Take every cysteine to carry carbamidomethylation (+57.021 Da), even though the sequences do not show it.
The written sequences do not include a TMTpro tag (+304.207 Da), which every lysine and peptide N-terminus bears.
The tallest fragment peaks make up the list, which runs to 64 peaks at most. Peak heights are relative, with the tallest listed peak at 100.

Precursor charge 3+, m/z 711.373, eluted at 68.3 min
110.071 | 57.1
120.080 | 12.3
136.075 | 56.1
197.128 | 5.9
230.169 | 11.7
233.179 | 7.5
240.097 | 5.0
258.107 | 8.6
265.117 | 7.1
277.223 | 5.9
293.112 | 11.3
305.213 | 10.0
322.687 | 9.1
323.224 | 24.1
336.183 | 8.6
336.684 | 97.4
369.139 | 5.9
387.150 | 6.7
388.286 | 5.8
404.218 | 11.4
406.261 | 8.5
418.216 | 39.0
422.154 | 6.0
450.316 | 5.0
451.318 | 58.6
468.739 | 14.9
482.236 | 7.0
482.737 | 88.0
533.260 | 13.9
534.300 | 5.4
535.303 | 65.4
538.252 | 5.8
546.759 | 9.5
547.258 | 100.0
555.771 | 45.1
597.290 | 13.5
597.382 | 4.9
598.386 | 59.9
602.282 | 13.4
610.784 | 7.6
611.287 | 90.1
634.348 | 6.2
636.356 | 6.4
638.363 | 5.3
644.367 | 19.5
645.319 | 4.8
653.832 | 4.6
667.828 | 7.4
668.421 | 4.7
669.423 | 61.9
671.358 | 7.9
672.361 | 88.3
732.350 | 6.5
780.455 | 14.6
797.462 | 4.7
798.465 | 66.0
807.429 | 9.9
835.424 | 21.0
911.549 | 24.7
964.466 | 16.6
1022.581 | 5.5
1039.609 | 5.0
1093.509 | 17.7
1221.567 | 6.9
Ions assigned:
451.318  y1+
598.386  y2+
669.423  y3+
798.465  y4+
911.549  y5+
1039.609  y6+
406.261  b1+
535.303  b2+
672.361  b3+
336.684  b3++
835.424  b4+
418.216  b4++
964.466  b5+
482.737  b5++
1093.509  b6+
547.258  b6++
1221.567  b7+
611.287  b7++
667.828  b8++
732.350  b9++
780.455  y4-H2O+
1022.581  y6-NH3+
538.252  b6-H2O++
602.282  b7-H2O++
644.367  a3+
807.429  a4+
240.097  internal EQ-H2O
258.107  internal EQ
265.117  internal YE-CO
293.112  internal YE
369.139  internal EEQ-H2O
387.150  internal EEQ
422.154  internal YEE
110.071  imm(H)
120.080  imm(F)
136.075  imm(Y)
305.213  cleaved tag
Hits:
* TEHYEEQIEAFK (0.99)
Formula: C84[13C]14H148N18[15N]4O30 | Calculated monoisotopic mass: 2131.1083 Da | Matched intensity: 82% | Bond coverage: 11 of 11 | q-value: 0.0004 | From protein: Complement component C9 (C9, P02748) | Protein positions: 214-225 | Order taken from the database: none

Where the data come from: Organism(s): Homo sapiens. Protein digestion was performed with trypsin. Fragmentation was carried out by HCD, with Orbitrap Exploris 480 as the instrument.